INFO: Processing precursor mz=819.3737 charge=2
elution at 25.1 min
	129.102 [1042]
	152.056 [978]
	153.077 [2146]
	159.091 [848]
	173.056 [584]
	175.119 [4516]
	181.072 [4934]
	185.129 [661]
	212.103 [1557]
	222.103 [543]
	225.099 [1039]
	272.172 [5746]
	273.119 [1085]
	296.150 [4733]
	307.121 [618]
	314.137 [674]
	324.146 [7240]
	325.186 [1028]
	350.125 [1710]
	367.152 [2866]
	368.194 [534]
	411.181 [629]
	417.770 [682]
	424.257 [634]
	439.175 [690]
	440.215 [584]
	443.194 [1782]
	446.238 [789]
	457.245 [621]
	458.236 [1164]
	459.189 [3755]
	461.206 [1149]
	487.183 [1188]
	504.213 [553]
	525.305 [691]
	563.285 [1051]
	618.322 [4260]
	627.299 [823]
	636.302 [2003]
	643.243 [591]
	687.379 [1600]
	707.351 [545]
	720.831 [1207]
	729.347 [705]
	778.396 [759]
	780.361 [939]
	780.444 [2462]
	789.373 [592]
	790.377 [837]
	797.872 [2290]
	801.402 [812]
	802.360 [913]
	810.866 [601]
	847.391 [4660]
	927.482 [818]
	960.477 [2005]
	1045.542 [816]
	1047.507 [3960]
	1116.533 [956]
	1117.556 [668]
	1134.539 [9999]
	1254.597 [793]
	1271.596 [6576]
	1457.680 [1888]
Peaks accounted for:
- 175.12: y1
- 446.24: y4
- 618.32: y6
- 790.38: y8
- 847.39: y9
- 960.48: y10
- 1047.51: y11
- 1134.54: y12
- 1271.60: y13
- 636.30: y13²⁺
- 1457.68: y14
- 729.35: y14²⁺
- 181.07: b1
- 367.15: b2
- 504.21: b3
- 273.12: y2-NH3
- 1116.53: y12-H2O
- 627.30: y13-H2O²⁺
- 720.83: y14-NH3²⁺
- 153.08: a1
- 810.87: parent-NH3²⁺
- 173.06: int GD
- 225.10: int HS
- 296.15: int WH-CO
- 324.15: int WH
- 411.18: int WHS
- 159.09: imm. W
Peptide candidates:
  [+43.0058]-HWHSSLGGDATGVDR | 99%
Elemental formula: C68H100N24O24
Precursor error: -0.8 ppm
Intensity explained: 62%
Protein match: SEC23-interacting protein (SEC23IP, Q9Y6Y8)
Protein positions: 501-515
Residues the ladder does not order: G8-D9, A10-T11, G12-D14

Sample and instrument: Species sampled: Homo sapiens. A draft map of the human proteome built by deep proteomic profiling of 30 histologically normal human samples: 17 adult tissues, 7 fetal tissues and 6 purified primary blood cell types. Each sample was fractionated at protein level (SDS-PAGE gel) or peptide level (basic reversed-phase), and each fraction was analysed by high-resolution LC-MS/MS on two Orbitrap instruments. Sample conditions: clinical group: histologically normal; time: adult; material: monocytes; extract: basic reversed-phase peptide fractionation; method: basic reversed-phase fractionation, LTQ Orbitrap Elite; fraction: 17. The peptide ions were fragmented by HCD.